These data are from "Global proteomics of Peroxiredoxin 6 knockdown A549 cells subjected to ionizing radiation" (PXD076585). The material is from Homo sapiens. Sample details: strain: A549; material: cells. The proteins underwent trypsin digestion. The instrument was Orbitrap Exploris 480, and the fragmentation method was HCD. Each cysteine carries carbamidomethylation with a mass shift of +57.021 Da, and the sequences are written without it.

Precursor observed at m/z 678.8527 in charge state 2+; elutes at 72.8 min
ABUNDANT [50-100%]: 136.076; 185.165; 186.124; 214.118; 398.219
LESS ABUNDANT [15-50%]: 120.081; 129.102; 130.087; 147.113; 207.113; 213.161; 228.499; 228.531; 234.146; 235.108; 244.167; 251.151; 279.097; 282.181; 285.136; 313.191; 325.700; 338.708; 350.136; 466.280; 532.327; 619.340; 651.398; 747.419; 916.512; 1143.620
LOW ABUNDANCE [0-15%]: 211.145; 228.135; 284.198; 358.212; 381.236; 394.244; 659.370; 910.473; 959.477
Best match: YDAFLASESLIK
Match confidence: very likely
Alternatives: nothing close
Modifications: none; Calculated mass: 1355.6973 Da; Error: -4.7 ppm; Bonds covered: 4 of 11; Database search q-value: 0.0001; Protein: Large ribosomal subunit protein uL1 (RPL10A, P62906); Species: Homo sapiens; Order not shown by the fragments: Y1-D2, F4-L5, A6-I11
Fragment ions: 120.081 -> immonium F, 129.102 -> y1-H2O, 130.087 -> y1-NH3, 136.076 -> immonium Y, 147.113 -> y1, 279.097 -> b2, 350.136 -> b3, 659.370 -> y6-NH3, 747.419 -> y7